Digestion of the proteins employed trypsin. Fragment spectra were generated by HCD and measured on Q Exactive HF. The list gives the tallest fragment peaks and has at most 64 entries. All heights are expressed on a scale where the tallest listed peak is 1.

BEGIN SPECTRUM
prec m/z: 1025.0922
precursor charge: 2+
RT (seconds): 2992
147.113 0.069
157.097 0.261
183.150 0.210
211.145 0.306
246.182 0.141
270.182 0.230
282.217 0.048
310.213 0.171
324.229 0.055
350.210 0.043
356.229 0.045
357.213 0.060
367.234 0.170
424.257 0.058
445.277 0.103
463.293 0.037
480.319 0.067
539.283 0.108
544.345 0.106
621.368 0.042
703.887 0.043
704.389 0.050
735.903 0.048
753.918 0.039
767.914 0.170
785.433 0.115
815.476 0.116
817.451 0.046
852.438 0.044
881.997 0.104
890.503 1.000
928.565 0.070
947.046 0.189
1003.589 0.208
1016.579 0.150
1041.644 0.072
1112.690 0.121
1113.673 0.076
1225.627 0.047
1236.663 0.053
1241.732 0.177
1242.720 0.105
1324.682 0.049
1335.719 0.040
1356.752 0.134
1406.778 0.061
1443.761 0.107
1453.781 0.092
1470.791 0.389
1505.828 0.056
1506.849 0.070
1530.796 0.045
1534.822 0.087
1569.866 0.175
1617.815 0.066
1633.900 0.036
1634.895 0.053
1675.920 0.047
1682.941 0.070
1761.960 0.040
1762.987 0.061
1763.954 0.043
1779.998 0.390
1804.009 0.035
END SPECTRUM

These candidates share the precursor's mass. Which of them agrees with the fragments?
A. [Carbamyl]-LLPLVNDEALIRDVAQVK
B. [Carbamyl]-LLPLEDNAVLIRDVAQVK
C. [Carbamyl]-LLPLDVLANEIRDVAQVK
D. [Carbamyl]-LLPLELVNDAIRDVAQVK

Answer: A
The b and y ion matches total 26 for A, 20 for B, 19 for C and 19 for D.

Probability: 85%
Fragment matches:
147.113,y(1)
157.097,b(1)
183.150,LP-CO internal
211.145,LP internal
246.182,y(2)
270.182,b(2)
310.213,PLV internal
324.229,LPL internal
356.229,y(3)-H2O
357.213,y(3)-NH3
367.234,b(3)
424.257,PLVN internal
445.277,y(4)
480.319,b(4)
539.283,PLVND internal
544.345,y(5)
621.368,y(11)++
735.903,y(13)++
785.433,y(14)++
815.476,y(7)
881.997,y(16)-NH3++
890.503,y(16)++
928.565,y(8)
947.046,y(17)++
1016.579,parent-NH3++
1041.644,y(9)
1112.690,y(10)
1241.732,y(11)
1356.752,y(12)
1453.781,y(13)-NH3
1470.791,y(13)
1505.828,b(13)
1569.866,y(14)
1675.920,b(15)
1682.941,y(15)
1762.987,y(16)-NH3
1779.998,y(16)
1804.009,b(16)